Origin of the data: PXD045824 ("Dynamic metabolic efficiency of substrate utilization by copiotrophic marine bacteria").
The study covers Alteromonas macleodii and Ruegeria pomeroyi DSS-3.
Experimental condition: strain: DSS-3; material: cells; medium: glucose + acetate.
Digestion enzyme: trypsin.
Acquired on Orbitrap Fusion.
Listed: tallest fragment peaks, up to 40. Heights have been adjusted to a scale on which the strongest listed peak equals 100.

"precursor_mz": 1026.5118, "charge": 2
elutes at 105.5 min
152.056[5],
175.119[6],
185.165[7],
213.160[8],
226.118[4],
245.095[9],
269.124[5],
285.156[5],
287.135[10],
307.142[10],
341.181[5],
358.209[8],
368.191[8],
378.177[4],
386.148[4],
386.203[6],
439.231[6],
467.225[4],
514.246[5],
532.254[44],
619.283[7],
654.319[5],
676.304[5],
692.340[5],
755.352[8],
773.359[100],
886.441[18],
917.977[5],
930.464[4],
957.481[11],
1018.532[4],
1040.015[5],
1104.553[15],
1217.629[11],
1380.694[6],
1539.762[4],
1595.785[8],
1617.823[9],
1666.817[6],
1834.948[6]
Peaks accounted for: 307.142 (y2 +C(cam)K), 378.177 (y3 +A), 532.254 (y5 +PG), 619.283 (y6 +S), 676.304 (y7 +G), 773.359 (y8 +P), 886.441 (y9 +L), 957.481 (y10 +A), 1104.553 (y11 +F), 1217.629 (y12 +L), 1380.694 (y13 +Y), 1595.785 (y16 +GGT), 1666.817 (y17 +A), 287.135 (b4), 386.203 (b5 +V), 1617.823 (b18), 755.352 (y8-H2O), 269.124 (b4-H2O), 368.191 (b5-H2O), 439.231 (b6-H2O), 654.319 (b9-H2O), 930.464 (b11-H2O), 358.209 (a5), 226.118 (PGA internal), 285.156 (GGVA internal), 386.148 (PGAC(cam) internal), 467.225 (PGSPGA internal)
Peptide call: ATGGVAGGTYLFALPGSPGAC(cam)K
Chance of being right: 99%
PTMs: carbamidomethylation on C21; Elemental formula: C91H142N24O28S; Precursor mass error: -2.7 ppm; Share of listed intensity explained: 82%; Bonds covered: 15 of 21; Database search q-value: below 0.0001; Taxon: Ruegeria pomeroyi; Residues the ladder does not order: A1-G4, G7-T9, C21-K22